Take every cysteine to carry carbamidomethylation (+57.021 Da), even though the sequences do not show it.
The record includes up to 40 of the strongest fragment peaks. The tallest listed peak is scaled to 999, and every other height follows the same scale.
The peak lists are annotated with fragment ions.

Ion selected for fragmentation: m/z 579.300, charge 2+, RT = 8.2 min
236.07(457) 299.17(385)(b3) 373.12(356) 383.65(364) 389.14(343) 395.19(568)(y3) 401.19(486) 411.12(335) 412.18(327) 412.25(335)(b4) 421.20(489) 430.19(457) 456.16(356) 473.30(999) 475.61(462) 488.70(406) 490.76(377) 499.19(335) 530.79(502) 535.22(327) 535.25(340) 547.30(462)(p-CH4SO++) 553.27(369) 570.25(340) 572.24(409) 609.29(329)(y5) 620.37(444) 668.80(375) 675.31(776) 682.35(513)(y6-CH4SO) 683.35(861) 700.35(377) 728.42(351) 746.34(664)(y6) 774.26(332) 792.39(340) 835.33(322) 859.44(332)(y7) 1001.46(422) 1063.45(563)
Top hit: LGQIHVDTM(ox)K
Confidence in the match: outside chance, 35%
Precursor neutral mass: 1156.585 Da

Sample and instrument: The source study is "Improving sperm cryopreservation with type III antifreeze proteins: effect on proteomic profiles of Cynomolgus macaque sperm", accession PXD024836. Sample conditions: organism: Macaca fascicularis; material: sperm. The protease used was trypsin. Spectrometer: timsTOF Pro.